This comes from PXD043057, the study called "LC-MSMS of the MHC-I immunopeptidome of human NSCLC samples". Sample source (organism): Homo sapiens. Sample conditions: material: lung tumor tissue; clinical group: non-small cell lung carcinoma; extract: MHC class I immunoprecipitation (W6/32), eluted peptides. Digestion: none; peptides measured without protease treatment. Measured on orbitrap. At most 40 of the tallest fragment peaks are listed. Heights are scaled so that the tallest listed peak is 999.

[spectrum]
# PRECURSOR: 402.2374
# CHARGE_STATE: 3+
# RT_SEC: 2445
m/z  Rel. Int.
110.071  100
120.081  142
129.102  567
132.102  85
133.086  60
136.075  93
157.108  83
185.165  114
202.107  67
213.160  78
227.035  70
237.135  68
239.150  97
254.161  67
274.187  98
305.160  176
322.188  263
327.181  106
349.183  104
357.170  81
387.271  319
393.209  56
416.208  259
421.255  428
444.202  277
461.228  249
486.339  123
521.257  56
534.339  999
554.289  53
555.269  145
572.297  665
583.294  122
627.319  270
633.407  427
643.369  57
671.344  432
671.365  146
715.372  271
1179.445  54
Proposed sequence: RPCSKVIVRF
Confidence: 0.99
Next best: none found
Modified residues: none; Elemental formula: C54H93N17O12S; Monoisotopic mass: 1203.6910 Da; Error: -0.5 ppm; Intensity explained: 57%; Cleavages seen: 7 of 9; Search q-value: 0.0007; From protein: Small ribosomal subunit protein uS8 (RPS15A, P62244); Taxon: Homo sapiens; Order not fixed by the main ion series: R1-P2, R9-F10
Peak labels: 534.34 is y4, 572.30 is b5, 421.26 is y3, 633.41 is y5, 444.20 is b4, 322.19 is y2, 416.21 is a4, 305.16 is y2-NH3, 671.37 is b6, 555.27 is b5-NH3, 120.08 is imm. F, 185.17 is int. VI-CO, 327.18 is b6-H2O^2+, 357.17 is b3, 213.16 is int. VI, 237.14 is b2-NH3, 254.16 is b2, 643.37 is a6, 554.29 is b5-H2O